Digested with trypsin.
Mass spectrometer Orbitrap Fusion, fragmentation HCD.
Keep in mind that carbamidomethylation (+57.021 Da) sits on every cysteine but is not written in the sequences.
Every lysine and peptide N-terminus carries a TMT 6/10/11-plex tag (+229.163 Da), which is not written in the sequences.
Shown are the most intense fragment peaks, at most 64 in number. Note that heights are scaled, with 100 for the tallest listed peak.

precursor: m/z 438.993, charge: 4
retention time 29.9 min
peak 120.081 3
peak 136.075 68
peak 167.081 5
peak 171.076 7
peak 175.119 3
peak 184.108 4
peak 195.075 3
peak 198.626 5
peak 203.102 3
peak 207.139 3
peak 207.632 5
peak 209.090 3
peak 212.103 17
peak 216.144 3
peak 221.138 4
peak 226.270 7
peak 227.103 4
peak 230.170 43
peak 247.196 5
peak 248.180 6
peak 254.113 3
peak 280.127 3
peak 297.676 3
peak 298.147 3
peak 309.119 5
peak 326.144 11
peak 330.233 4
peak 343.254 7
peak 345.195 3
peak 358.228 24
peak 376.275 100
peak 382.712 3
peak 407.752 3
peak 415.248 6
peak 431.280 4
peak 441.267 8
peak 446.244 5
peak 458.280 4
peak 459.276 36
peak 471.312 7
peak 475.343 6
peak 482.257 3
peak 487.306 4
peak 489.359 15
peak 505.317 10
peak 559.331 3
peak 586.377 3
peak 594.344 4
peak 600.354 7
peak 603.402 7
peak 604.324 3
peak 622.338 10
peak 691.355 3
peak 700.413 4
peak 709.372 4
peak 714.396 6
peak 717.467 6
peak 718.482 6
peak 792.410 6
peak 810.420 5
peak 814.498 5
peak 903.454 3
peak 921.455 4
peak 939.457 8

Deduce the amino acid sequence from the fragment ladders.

The precursor, m/z 438.993 with charge state 4+, has neutral mass 1751.943 Da.

y-ion series, C-terminus onward, starting at 19.018 (water plus a proton):
y1 376.275: +357.257 = K(+229.16)
y2 489.359: +113.084 = L/I
y3 603.402: +114.043 = N
y5 814.498: +211.096 = a mass that would fit N + P
MH+ - last y ion: 938.45 = residues not identified by this step

b ladder (N-terminus first), start = proton (1.007):
b1 358.228: +357.221 = Q with the terminal +229.16
b2 459.276: +101.048 = T
b3 622.338: +163.062 = Y
b4 709.372: +87.034 = S
b5 810.420: +101.048 = T
b6 939.457: +129.037 = E

The steps fix QTYSTE[211.096]NLK, where a mass stands for residues that they leave open. L = Leu or Ile.

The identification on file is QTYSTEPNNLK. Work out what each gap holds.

PN accounts for the 211.096 gap (calc. 211.096).
Its calculated mass is 1751.946 Da, and the precursor gives 1751.943.

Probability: 99%
Fragment matches:
immonium Y: 136.075
int(PN-CO): 184.108
int(EP-H2O): 209.090
int(PN): 212.103
int(EP): 227.103
tag ion: 230.170
int(PNN): 326.144
a(1): 330.233
b(1): 358.228
y(1): 376.275
y(5)^2: 407.752
a(2): 431.280
b(2)-H2O: 441.267
b(2): 459.276
y(2): 489.359
y(3)-NH3: 586.377
a(3): 594.344
y(3): 603.402
b(3)-H2O: 604.324
b(3): 622.338
b(4)-H2O: 691.355
y(4)-NH3: 700.413
b(4): 709.372
b(5)-H2O: 792.410
b(5): 810.420
y(5): 814.498
b(6)-H2O: 921.455
b(6): 939.457